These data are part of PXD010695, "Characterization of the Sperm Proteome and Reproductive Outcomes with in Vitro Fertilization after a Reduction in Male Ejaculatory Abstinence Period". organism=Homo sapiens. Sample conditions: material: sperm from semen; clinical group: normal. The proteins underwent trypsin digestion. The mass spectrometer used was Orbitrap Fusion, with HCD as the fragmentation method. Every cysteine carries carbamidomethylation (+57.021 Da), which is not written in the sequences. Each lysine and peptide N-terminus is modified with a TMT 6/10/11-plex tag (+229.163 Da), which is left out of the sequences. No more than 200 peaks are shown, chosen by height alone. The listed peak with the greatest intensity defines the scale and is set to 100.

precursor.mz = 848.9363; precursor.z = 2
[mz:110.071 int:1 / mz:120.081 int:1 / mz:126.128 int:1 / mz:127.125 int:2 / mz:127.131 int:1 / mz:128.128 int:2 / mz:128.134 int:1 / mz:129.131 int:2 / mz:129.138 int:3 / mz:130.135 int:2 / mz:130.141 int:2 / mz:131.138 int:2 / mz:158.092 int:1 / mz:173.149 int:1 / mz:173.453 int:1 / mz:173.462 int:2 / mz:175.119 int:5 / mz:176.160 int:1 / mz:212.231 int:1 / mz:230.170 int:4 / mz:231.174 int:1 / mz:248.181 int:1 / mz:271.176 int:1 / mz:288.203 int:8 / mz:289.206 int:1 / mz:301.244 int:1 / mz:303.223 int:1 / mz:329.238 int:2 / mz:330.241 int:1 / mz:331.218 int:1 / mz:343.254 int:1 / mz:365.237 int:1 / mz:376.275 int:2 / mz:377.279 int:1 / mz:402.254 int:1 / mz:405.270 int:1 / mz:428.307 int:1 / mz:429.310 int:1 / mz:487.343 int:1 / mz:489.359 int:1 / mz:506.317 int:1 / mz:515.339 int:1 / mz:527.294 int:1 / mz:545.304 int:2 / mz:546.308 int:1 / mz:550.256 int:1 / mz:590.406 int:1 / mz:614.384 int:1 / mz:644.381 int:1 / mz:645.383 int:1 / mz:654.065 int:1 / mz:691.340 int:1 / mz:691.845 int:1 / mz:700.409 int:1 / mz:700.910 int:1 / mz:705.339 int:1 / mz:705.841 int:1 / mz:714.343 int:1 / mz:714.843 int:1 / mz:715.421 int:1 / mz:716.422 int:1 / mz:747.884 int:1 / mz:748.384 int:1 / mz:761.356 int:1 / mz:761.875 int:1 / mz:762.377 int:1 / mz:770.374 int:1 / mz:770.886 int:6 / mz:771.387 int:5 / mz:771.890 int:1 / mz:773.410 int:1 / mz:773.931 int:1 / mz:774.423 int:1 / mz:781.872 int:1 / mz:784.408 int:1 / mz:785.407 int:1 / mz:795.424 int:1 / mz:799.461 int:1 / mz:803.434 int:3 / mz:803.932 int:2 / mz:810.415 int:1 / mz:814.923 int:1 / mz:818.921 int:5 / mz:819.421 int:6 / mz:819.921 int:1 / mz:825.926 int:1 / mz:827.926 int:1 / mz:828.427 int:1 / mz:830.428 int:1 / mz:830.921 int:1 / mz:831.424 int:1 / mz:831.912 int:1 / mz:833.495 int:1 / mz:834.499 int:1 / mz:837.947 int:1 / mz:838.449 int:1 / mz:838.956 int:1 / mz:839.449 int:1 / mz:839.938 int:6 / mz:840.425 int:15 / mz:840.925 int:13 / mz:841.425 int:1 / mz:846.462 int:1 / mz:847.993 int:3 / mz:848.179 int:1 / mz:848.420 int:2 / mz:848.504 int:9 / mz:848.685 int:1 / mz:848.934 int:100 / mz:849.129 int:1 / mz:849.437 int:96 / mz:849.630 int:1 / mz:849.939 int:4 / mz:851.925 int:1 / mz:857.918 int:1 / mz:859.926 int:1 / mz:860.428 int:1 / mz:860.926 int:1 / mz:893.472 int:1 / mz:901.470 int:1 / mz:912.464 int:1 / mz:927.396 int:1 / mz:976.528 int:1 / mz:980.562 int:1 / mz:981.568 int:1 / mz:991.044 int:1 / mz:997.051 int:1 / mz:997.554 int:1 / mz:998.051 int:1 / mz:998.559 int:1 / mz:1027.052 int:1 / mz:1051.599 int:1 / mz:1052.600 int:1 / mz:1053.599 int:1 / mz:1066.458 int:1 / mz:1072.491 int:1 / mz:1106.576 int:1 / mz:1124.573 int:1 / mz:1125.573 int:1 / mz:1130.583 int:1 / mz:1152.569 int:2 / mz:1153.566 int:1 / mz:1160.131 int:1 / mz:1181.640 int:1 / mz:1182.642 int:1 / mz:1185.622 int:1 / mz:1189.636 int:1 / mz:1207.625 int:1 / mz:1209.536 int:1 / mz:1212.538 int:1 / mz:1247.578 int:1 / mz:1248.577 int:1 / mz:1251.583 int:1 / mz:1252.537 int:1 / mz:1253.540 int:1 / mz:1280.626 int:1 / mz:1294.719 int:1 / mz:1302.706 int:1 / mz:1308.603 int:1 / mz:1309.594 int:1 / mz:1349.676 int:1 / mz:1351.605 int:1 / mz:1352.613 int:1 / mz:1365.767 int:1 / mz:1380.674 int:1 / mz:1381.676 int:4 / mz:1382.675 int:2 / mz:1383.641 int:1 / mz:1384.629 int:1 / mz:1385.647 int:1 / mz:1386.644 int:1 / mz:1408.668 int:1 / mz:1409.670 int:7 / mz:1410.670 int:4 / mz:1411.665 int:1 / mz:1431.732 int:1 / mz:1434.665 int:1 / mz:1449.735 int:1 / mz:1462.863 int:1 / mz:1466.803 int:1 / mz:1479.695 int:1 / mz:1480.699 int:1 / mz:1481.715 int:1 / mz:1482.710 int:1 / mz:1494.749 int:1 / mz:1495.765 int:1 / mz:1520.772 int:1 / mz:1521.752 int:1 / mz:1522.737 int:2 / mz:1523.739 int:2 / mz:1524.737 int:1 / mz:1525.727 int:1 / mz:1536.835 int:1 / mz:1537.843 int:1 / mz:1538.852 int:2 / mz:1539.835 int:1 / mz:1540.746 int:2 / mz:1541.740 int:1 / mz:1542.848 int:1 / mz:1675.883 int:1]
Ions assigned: 175.119 is y1 +R, 288.203 is y2 +L, 545.304 is y4 +QE, 329.238 is b1 +V, 428.307 is b2 +V, 614.384 is b3 +W, 774.423 is b4 +C, 1152.569 is b8, 1280.626 is b9 +Q, 1409.670 is b10 +E, 158.092 is y1-17, 271.176 is y2-17, 527.294 is y4-18, 1066.458 is y9-17, 1252.537 is y10-17, 1351.605 is y11-17, 301.244 is a1, 1124.573 is a8, 1381.676 is a10, 839.938 is parent-18^2, 840.425 is parent-17^2, 848.934 is parent^2, 230.170 is cleaved tag, 126.128 is reporter ion, 127.125 is reporter ion, 127.131 is reporter ion, 128.128 is reporter ion, 128.134 is reporter ion, 129.131 is reporter ion, 129.138 is reporter ion, 130.135 is reporter ion, 130.141 is reporter ion, 131.138 is reporter ion, 231.174 is cleaved tag+i, 289.206 is y2+i, 330.241 is b1+i, 429.310 is b2+i, 546.308 is y4+i, 840.925 is parent-17^2+i, 841.425 is parent-17^2+2i, 849.437 is parent^2+i, 849.939 is parent^2+2i, 1125.573 is a8+i, 1153.566 is b8+i, 1253.540 is y10-17+i, 1352.613 is y11-17+i, 1382.675 is a10+i, 1410.670 is b10+i, 1411.665 is b10+2i
Call: VVWCAVGEQELR, carrying a sodium ion in place of a proton (+21.982 Da) at an undetermined site 90%
Precursor neutral mass: 1695.858 Da